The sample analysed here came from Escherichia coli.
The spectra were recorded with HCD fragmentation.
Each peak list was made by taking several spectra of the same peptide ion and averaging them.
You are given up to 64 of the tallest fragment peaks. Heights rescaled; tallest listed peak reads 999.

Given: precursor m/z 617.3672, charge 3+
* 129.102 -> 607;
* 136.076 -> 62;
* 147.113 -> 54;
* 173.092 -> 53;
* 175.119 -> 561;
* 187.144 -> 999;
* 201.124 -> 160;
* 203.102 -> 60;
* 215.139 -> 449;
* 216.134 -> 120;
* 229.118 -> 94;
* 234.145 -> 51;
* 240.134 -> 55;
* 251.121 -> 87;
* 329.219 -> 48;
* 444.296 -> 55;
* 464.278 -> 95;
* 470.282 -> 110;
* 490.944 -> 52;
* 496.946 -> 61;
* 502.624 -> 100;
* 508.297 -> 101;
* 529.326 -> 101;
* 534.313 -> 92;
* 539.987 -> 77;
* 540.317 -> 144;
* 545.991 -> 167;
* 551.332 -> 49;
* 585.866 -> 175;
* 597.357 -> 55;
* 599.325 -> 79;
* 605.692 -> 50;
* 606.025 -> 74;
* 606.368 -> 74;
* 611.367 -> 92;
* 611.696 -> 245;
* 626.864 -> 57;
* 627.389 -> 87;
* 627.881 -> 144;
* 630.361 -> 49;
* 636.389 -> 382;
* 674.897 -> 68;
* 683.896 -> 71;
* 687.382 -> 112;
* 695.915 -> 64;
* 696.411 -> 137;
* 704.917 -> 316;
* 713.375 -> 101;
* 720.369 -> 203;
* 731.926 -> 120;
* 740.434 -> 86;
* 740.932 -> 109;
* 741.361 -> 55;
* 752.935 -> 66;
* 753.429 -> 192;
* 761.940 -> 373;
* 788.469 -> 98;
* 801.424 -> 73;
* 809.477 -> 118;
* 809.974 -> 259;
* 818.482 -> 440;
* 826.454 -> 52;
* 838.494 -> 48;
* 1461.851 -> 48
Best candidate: TILNHTLGFPRVGLRR, 0.99
Molecular formula: C83H140N28O20
Theoretical neutral mass: 1849.0799 Da
Protein: 5-methyltetrahydropteroyltriglutamate--homocysteine methyltransferase (metE, P25665)
Taxon: Escherichia coli
Annotation: {"175.119": "y1", "529.326": "y9++", "585.866": "y10++", "636.389": "y11++", "704.917": "y12++", "761.940": "y13++", "508.297": "y13+++", "818.482": "y14++", "545.991": "y14+++", "215.139": "b2", "838.494": "b15++", "627.389": "y11-H2O++", "627.881": "y11-NH3++", "695.915": "y12-H2O++", "696.411": "y12-NH3++", "752.935": "y13-H2O++", "753.429": "y13-NH3++", "809.477": "y14-H2O++", "809.974": "y14-NH3++", "187.144": "a2", "611.367": "precursor-H2O+++", "611.696": "precursor-NH3+++"}